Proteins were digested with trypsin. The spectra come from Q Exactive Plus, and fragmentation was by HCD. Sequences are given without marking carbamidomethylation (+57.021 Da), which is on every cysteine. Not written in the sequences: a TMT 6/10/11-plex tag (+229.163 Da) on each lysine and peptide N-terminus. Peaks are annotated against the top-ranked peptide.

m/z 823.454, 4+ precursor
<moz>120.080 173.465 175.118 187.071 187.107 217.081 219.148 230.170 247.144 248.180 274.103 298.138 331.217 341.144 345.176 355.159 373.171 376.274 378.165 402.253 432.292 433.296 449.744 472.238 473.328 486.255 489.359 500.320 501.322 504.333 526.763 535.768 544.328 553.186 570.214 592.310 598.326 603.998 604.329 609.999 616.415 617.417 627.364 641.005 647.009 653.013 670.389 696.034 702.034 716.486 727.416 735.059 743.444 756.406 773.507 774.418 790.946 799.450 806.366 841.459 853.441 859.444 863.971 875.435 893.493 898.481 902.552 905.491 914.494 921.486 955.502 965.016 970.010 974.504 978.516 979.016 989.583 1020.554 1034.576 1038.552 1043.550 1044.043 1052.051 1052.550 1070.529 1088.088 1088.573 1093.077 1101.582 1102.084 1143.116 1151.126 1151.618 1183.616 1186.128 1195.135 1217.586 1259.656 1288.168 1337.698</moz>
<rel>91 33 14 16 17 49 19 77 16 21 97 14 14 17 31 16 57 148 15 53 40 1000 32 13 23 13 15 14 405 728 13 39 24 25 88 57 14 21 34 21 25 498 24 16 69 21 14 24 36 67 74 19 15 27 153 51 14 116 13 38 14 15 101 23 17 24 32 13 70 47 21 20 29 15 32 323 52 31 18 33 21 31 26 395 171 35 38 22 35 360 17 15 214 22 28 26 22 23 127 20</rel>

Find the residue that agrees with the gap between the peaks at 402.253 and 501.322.
A residue mass of 99.068, that of valine (V), matches the observed gap of 99.069.

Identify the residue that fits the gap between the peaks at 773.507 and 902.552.
The observed gap, 129.045, agrees with the residue mass of glutamate (E), 129.043.

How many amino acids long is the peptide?
26 residues in total.

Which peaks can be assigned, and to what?
| m/z | ion |
|---|---|
| 376.27 | y_1 +K |
| 433.30 | y_2 +G |
| 504.33 | y_3 +A |
| 617.42 | y_4 +L |
| 716.49 | y_5 +V |
| 773.51 | y_6 +G |
| 902.55 | y_7 +E |
| 989.58 | y_8 +S |
| 331.22 | b_1 +T |
| 402.25 | b_2 +A |
| 501.32 | b_3 +V |
| 727.42 | b_5 +PE |
| 841.46 | b_6 +N |
| 898.48 | b_7 +G |
| 955.50 | b_8 +G |
| 1070.53 | b_9 +D |
| 1183.62 | b_10 +I |
| 799.45 | b_12²⁺ +GK |
| 863.97 | b_13²⁺ +E |
| 914.49 | b_14²⁺ +T |
| 979.02 | b_15²⁺ +E |
| 1052.55 | b_16²⁺ +F |
| 1102.08 | b_17²⁺ +V |
| 1151.62 | b_18²⁺ +V |
| 1195.14 | b_19²⁺ +S |
| 1259.66 | b_20²⁺ +E |
| 1288.17 | b_21²⁺ +G |
| 1337.70 | b_22²⁺ +V |
| 905.49 | b_14-H2O²⁺ |
| 970.01 | b_15-H2O²⁺ |
| 1043.55 | b_16-H2O²⁺ |
| 1044.04 | b_16-NH3²⁺ |
| 1093.08 | b_17-H2O²⁺ |
| 1186.13 | b_19-H2O²⁺ |
| 473.33 | a_3 |
| 187.07 | internal EG |
| 187.11 | internal VS |
| 217.08 | internal SE |
| 219.15 | internal FV-CO |
| 247.14 | internal FV |
| 274.10 | internal SEG |
| 341.14 | internal PEN |
| 373.17 | internal VSEG |
| 378.17 | internal TEF |
| 544.33 | internal GKE |
| 570.21 | internal PENGGD |
| 120.08 | immonium F |
| 230.17 | tag ion |

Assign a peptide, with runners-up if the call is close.
TAVPENGGDIGKETEFVVSEGVLAGK
Probability: 99%
Next best: none in contention

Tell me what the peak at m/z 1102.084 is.
What appears at m/z 1102.084 is b_17²⁺, namely the first 17 residues (TAVPENGGDIGKETEFV), charge 2+.